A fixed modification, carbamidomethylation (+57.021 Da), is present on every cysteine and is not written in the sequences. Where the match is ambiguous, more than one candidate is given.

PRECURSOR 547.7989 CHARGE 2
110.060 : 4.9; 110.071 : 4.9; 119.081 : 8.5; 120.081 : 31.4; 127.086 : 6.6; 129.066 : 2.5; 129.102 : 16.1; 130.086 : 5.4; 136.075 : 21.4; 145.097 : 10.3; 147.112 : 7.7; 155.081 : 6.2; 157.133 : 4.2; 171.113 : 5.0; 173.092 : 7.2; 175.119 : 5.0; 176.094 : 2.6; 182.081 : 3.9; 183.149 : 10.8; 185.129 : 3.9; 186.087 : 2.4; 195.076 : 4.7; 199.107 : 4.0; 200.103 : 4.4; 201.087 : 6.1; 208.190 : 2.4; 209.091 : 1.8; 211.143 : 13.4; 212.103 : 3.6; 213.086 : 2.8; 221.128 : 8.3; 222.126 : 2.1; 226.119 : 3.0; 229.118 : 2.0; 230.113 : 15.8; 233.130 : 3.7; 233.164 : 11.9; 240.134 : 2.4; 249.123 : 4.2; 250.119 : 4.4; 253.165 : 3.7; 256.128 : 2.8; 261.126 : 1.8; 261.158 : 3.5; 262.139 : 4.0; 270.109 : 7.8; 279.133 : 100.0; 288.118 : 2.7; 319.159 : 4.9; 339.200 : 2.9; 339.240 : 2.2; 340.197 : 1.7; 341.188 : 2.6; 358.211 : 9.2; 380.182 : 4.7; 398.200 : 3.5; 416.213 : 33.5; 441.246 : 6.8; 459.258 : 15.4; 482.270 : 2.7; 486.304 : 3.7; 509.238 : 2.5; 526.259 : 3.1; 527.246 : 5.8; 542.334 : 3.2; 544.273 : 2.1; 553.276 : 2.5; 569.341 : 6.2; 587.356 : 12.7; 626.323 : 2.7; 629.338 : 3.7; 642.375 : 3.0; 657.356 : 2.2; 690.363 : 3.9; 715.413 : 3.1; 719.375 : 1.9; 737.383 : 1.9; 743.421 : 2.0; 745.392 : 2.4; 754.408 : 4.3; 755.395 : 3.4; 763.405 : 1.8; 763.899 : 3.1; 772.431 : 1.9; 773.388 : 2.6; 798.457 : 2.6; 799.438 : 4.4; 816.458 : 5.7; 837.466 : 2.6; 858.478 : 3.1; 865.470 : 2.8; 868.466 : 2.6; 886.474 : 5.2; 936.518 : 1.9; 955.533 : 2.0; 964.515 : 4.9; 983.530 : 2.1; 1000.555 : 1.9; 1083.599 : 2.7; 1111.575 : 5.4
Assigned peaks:
120.081  Imm-F
136.075  Imm-Y
182.081  y1
212.103  b2-18
213.086  b2-17
230.113  b2
279.133  y2
339.240  int(KPL)
340.197  b3-18
358.211  b3
380.182  y3
459.258  int(PLFT)
486.304  int(KPLF)
509.238  y4-18
527.246  y4
715.413  b6
719.375  y6-18
737.383  y6
798.457  b7-18
799.438  b7-17
816.458  b7
865.470  y7
Proposed peptides: {"TQKPLFTPY": "confident, 99%"}
Chemical formula: C53H79N11O14
Calculated monoisotopic mass: 1093.5808 Da
Share of listed intensity explained: 39%
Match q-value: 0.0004
Measured neutral mass: 1093.583 Da
Specificity: one end was not made by the enzyme

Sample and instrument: The protease used was trypsin. Fragmentation was carried out by HCD, with Q Exactive as the instrument.